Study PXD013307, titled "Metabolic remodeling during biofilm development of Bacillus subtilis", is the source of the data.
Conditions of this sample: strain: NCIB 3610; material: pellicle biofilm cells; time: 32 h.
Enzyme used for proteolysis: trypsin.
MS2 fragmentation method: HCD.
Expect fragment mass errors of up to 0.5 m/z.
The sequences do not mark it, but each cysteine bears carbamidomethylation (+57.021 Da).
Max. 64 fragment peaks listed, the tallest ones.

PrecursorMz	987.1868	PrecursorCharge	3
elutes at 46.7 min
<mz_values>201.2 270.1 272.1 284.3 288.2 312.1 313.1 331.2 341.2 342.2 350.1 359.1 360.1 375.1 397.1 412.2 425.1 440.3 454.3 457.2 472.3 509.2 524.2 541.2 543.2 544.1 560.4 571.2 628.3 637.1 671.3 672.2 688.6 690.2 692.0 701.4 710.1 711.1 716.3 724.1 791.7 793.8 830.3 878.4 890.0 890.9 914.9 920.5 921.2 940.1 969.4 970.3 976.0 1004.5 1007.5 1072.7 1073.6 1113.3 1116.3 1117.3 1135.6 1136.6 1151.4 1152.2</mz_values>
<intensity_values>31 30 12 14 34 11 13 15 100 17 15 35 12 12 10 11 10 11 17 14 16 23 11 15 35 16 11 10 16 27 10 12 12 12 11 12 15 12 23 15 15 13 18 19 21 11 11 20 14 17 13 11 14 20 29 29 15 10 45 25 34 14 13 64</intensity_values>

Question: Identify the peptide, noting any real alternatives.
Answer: SISAISVASHEVGHALQHQESYGALVLR, 99%

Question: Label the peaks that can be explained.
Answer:
b_2 201.2
b_3-H2O or y_2-H2O 270.1
y_2 288.2
a_4 331.2
b_4-H2O 341.2
b_4 359.1
b_4 iso1 360.1
b_5-H2O 454.3
b_5 472.3
y_5 571.2
y_11^2 637.1
b_14^2 688.6
y_8 878.4
y_16^2 890.0
y_18^2 1004.5
y_9 1007.5
y_19^2 1072.7
y_20^2 1116.3
y_10 1135.6
y_10 iso1 1136.6

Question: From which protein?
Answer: Putative membrane protease YugP (yugP, O05248), residues 86 to 113.

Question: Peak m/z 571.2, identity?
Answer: m/z 571.2 is y_5: the last 5 residues (ALVLR), charge 1+.

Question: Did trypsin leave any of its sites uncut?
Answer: No missed cleavages.

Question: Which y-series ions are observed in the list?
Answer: y2, y5, y8, y9, y10, y11, y16, y18, y19 and y20.